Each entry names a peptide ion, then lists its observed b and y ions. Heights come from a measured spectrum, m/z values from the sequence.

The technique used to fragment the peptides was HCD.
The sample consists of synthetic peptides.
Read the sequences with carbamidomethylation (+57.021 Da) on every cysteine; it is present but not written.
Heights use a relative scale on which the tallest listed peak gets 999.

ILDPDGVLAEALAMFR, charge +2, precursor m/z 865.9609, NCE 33
175.1190 411 y1
227.1754 179 b2
322.1874 222 y2
342.2024 73 b3
439.2551 220 b4
524.2650 155 y4
589.3235 127 y11^2
708.3862 238 y6
823.4560 126 b8
1094.5729 999 b11
1207.6569 571 b12

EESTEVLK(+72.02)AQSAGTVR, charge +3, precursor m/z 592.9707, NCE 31
175.1190 388 y1
252.1505 9 y5^2
259.0925 179 b2
274.1874 60 y2
295.6665 24 y6^2
346.1245 43 b3
359.6957 24 y7^2
375.2350 55 y3
432.2565 398 y4
447.1722 92 b4
494.7453 30 b8^2
495.2724 126 y9^2
503.2936 360 y5
551.8144 54 y10^2
576.2148 137 b5
590.3256 802 y6
594.2932 396 b10^2
637.8091 4 b11^2
673.3277 16 b12^2
675.2832 183 b6
718.3842 680 y7
788.3672 185 b7
789.4213 999 y8
988.4833 31 b8
989.5374 182 y9
1102.6215 36 y10
1201.6899 29 y11
1330.7325 8 y12

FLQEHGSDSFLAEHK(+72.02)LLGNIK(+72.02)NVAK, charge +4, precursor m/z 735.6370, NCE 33
147.1128 361 y1
159.1128 64 y3^2
218.1499 433 y2
261.1598 224 b2
317.2183 157 y3
372.7343 67 y6^2
431.2613 379 y4
574.7540 64 b10^2
631.3774 999 y5
712.3413 85 b6
714.3915 284 y18^3
743.4022 120 y19^3
744.4614 204 y6
799.8654 166 b14^2
839.9780 152 y14^2
858.5043 169 y7
896.5200 118 y15^2
899.9234 693 b15^2
914.4003 144 b8
915.5258 579 y8
931.8117 79 b24^3
956.4654 595 b16^2
1001.4323 261 b9
1013.0074 122 b17^2
1028.6099 281 y9
1041.5182 96 b18^2
1098.5397 286 b19^2
1141.6940 143 y10
1148.5007 402 b10
1261.5848 239 b11
1461.6644 121 b13

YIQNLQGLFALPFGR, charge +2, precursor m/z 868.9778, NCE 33
175.1190 93 y1
232.1404 56 y2
277.1547 136 b2
379.2088 31 y3
405.2133 154 b3
476.2616 999 y4
519.2562 137 b4
589.3456 234 y5
632.3402 123 b5
660.3828 264 y6
760.3988 15 b6
807.4512 445 y7
817.4203 15 b7
920.5353 151 y8
930.5043 14 b8
977.5567 891 y9
1077.5728 23 b9
1105.6152 789 y10
1148.6099 11 b10
1218.6993 298 y11
1332.7423 423 y12
1460.8009 180 y13

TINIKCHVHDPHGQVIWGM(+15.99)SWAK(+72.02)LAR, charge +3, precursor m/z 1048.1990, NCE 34
175.1190 999 y1
246.1561 451 y2
329.1819 779 b3
359.2401 839 y3
442.2660 246 b4
559.3562 734 y4
630.3933 638 y5